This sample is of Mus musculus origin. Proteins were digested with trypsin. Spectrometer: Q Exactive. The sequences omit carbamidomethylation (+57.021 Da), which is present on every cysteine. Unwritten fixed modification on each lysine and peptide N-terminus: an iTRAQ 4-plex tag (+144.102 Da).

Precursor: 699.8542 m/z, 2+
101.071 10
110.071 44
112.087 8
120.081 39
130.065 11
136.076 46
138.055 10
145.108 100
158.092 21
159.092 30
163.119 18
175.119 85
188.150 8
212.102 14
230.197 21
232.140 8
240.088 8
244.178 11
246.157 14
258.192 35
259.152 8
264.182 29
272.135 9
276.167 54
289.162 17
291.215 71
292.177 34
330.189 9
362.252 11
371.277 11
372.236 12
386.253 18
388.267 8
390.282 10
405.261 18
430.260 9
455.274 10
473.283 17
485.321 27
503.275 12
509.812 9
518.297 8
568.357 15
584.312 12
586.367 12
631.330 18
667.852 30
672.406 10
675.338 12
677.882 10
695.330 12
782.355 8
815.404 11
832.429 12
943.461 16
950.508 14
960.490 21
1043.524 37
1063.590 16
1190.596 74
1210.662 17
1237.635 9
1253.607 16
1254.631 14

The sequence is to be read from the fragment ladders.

The precursor, m/z 699.8542 with charge state 2+, has neutral mass 1397.694 Da.

y series read C-terminus first; origin at water plus a proton (19.018):
y1 175.119: +156.101 = R
y2 276.167: +101.048 = T
y4 518.297: +242.130 = a mass that would fit E + L/I
y6 832.429: +314.132 = a mass that would fit Q + W
y7 960.490: +128.061 = Q
Intact peptide (MH+) less the final y ion: 438.21 = a mass that would fit F + M(+15.99), or M + Y, after taking off the terminal +144.10

b-ion ladder, read starting at the N-terminus, from a single proton (1.007):
b1 292.177: +291.170 = F with the terminal +144.10
b? 695.330: +403.153 = residues not identified by this step

Given the precursor mass, the b ion at 292.177 and the y ion at 960.490 break bonds that are 147.04 apart: M(+15.99)
Given the precursor mass, the b ion at 695.330 and the y ion at 832.429 break bonds that are 128.05 apart: Q
Given the precursor mass, the b ion at 695.330 and the y ion at 518.297 break bonds that are 186.08 apart: W

Putting the steps together: FM(+15.99)QQW<gap 242.130>TR. This is not a full sequence.

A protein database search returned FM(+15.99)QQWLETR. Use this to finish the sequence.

242.130: LE, 242.127 by calculation
Total: 1397.688 Da calculated, 1397.694 Da from the precursor.

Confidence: 99%
Fragment matches: imm. Q at 101.07; imm. R-NH3 at 112.09; imm. F at 120.08; intact tag at 145.11; y1-NH3+ at 158.09; imm. W at 159.09; y1+ at 175.12; a1+ at 264.18; y2+ at 276.17; b1+ at 292.18; b3-CH4SO+ at 503.28; y4+ at 518.30; b4-CH4SO+ at 631.33; parent-CH4SO++ at 667.85; b4+ at 695.33; y6-NH3+ at 815.40; y6+ at 832.43; y7-NH3+ at 943.46; y7+ at 960.49; y8-CH4SO+ at 1043.52